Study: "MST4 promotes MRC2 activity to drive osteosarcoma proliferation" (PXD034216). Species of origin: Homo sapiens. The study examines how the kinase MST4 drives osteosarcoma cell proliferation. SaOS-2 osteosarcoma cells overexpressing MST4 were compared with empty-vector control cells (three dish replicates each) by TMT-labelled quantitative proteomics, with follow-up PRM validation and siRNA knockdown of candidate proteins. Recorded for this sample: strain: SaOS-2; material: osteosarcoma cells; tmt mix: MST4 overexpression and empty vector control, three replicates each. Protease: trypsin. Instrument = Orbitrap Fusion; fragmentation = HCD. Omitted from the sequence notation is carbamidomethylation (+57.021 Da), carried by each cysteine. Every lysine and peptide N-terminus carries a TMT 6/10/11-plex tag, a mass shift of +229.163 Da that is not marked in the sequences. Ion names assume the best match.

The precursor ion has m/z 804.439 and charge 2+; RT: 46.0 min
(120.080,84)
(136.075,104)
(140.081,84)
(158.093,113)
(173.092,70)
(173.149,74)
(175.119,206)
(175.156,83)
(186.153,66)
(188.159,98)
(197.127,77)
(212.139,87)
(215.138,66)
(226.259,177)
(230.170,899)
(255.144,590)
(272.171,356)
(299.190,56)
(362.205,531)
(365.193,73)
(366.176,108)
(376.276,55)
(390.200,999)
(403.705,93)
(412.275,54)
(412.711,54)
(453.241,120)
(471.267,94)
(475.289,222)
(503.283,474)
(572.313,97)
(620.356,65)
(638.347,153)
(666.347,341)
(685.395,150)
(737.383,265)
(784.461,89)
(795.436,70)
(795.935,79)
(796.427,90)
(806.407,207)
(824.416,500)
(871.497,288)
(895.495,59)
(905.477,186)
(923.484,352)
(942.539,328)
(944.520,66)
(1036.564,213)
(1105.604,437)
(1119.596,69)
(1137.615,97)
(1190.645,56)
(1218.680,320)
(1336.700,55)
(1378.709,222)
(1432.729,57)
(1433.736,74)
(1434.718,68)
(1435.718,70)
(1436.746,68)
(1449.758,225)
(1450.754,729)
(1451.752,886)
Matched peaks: 175.12 (y1 +R) | 272.17 (y2 +P) | 471.27 (y4 +AQ) | 572.31 (y5 +T) | 685.40 (y6 +L) | 784.46 (y7 +V) | 871.50 (y8 +S) | 942.54 (y9 +A) | 1105.60 (y10 +Y) | 1218.68 (y11 +L) | 390.20 (b1 +C) | 503.28 (b2 +L) | 666.35 (b3 +Y) | 737.38 (b4 +A) | 824.42 (b5 +S) | 923.48 (b6 +V) | 1036.56 (b7 +L) | 1137.62 (b8 +T) | 1336.70 (b10 +AQ) | 158.09 (y1-NH3) | 255.14 (y2-NH3) | 806.41 (b5-H2O) | 905.48 (b6-H2O) | 1119.60 (b8-H2O) | 1190.65 (b9-H2O) | 362.21 (a1) | 475.29 (a2) | 638.35 (a3) | 895.50 (a6) | 795.44 (p-H2O++) | 795.94 (p-NH3++) | 173.09 (int(TA)) | 197.13 (int(LT-H2O)) | 215.14 (int(LT)) | 136.08 (imm. Y) | 230.17 (whole tag)
Proposed peptides:
1. CLYASVLTAQPR 99%
Chemical formula: C68[13C]4H119N18[15N]O20S; Theoretical neutral mass: 1606.8704 Da; Backbone bonds with an ion: 10 of 11; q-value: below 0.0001; Taxon: Homo sapiens; Neutral mass: 1606.863 Da